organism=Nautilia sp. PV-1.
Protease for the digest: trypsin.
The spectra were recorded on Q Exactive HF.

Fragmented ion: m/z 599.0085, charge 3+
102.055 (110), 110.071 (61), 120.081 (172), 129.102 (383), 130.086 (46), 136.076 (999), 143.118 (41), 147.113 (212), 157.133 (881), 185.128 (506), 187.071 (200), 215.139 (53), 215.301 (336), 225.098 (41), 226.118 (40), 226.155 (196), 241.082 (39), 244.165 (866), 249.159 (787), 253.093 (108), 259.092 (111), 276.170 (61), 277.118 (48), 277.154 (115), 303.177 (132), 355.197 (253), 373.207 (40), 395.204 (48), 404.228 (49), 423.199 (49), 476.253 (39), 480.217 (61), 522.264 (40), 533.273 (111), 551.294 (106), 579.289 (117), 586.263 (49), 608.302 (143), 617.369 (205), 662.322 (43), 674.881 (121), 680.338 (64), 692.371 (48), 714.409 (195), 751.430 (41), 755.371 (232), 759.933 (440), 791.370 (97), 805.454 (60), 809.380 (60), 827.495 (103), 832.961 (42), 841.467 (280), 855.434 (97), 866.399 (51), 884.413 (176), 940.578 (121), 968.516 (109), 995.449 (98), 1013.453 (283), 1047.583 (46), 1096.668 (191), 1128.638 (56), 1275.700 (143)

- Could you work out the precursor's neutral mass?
  1794.004 Da, the result of (m/z minus 1.00728) times 3.

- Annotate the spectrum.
    147.113 y1
  244.165 y2
  373.207 y3
  714.409 y6
  827.495 y7
  940.578 y8
  1096.668 y10
  617.369 y11++
  674.881 y12++
  759.933 y14++
  841.467 y15++
  277.154 b2
  855.434 b8
  968.516 b9
  129.102 y1-H2O
  130.086 y1-NH3
  226.155 y2-H2O
  355.197 y3-H2O
  832.961 y15-NH3++
  249.159 a2
  225.098 int. DH-CO
  253.093 int. DH
  423.199 int. GIDH
  102.055 imm. E
  110.071 imm. H
  136.076 imm. Y

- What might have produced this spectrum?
  LYGIDHGVLINKVEPK
ID confidence: 99%